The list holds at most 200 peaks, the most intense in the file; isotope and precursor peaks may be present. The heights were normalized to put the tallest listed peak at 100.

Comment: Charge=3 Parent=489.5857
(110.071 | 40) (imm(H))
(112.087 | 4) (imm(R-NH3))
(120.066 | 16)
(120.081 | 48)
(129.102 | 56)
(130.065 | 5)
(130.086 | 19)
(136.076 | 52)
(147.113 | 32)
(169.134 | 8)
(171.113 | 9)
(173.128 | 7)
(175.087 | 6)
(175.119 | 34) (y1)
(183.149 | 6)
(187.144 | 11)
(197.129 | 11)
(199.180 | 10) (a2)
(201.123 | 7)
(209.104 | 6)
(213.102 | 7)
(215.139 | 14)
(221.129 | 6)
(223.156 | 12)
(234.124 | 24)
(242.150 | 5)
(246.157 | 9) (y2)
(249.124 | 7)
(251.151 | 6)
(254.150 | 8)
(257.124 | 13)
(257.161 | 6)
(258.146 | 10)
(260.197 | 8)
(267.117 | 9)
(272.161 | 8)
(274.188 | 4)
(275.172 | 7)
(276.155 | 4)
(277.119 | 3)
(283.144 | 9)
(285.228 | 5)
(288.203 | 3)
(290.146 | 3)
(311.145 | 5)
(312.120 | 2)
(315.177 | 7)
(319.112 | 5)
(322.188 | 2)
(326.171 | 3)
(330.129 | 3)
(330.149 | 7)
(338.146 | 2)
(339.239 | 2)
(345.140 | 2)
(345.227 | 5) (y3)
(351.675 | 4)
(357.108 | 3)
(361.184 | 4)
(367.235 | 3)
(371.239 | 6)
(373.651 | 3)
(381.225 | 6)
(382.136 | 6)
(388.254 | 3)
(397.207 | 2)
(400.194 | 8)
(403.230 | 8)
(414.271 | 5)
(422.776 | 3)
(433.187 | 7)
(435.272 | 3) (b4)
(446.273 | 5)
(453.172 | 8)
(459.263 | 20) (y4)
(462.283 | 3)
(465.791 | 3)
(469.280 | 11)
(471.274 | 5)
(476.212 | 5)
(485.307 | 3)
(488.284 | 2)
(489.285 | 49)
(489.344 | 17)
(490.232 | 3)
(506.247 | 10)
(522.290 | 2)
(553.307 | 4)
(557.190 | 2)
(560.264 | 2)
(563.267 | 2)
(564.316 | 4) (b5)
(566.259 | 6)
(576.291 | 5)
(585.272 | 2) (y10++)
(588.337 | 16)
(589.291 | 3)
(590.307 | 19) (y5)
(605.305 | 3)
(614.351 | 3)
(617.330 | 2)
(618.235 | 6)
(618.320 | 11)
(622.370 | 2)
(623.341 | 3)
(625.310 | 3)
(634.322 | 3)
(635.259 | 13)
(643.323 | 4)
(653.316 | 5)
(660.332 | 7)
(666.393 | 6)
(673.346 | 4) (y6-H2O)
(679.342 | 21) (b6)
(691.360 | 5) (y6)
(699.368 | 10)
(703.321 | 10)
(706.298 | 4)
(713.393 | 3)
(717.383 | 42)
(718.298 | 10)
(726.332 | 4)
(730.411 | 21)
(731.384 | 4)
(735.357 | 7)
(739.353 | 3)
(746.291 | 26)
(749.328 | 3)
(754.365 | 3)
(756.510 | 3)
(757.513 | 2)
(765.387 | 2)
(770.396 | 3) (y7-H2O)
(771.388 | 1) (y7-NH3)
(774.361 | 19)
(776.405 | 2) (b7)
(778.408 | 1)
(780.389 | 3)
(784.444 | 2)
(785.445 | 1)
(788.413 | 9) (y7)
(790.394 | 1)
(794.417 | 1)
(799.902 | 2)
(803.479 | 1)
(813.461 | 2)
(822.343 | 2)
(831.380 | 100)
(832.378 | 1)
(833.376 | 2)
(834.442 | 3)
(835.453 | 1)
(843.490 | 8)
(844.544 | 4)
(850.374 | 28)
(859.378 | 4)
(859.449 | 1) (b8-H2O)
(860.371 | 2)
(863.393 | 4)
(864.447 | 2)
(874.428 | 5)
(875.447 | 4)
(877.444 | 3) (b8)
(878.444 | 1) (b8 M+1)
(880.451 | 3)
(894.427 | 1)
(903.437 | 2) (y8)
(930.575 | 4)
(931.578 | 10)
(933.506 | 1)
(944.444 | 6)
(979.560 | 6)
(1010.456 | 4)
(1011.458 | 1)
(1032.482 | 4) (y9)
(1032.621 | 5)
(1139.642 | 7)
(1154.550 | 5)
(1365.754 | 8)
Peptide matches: {"LLAHEDPTMNVAR": "90%"}
Chemical formula: C62H103N19O20S
Mass error: +0.4 ppm
Intensity explained: 14%
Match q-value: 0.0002
Observed mass: 1465.735 Da
Cleavage: one end was not made by the enzyme

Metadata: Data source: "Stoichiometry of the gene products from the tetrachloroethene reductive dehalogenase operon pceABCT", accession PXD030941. Proteolysis: trypsin. Instrument = Orbitrap Exploris 480.